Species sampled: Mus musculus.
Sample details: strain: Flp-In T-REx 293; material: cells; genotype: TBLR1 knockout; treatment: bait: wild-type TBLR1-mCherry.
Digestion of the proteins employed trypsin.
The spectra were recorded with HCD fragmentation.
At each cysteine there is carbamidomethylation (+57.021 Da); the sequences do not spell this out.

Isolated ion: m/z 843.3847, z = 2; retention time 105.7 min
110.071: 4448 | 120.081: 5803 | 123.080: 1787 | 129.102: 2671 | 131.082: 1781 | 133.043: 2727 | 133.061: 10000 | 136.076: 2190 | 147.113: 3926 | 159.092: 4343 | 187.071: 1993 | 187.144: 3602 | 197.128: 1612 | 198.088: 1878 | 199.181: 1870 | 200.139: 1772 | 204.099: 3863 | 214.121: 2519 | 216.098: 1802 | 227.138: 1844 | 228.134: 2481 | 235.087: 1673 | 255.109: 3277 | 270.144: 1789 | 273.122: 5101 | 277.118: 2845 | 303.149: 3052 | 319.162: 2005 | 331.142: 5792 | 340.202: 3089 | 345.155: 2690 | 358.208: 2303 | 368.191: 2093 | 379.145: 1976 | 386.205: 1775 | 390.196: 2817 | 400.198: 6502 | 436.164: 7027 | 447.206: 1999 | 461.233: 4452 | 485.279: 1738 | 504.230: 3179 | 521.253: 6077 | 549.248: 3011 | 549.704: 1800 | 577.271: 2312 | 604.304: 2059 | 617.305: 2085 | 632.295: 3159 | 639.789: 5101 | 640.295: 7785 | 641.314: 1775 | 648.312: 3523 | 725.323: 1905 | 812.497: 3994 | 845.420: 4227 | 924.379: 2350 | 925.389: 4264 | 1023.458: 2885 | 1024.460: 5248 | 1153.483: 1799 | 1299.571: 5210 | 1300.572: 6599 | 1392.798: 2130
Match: GTGGIFEVCW[+3.9949]NAAGDK
Match probability: 0.85
Runners-up: another sequence or form, 0.15
Theoretical neutral mass: 1684.7515 Da; Protein match: F-box-like/WD repeat-containing protein TBL1XR1 (Tbl1xr1, Q8BHJ5); Position in protein: 482-497; Observed mass: 1684.755 Da; Order not shown by the fragments: G1-G3, C9-N11, G14-D15
Interpreted peaks: 120.081: immonium F; 129.102: y1-18; 131.082: a2; 133.043: immonium C(cam); 147.113: y1; 159.092: immonium W; 198.088: b3-18; 216.098: b3; 228.134: internal GGI; 255.109: b4-18; 273.122: b4; 319.162: y3; 358.208: a5; 368.191: b5-18; 386.205: b5; 390.196: y4; 461.233: y5; 925.389: y8; 1024.460: y9; 1153.483: y10; 1300.572: y11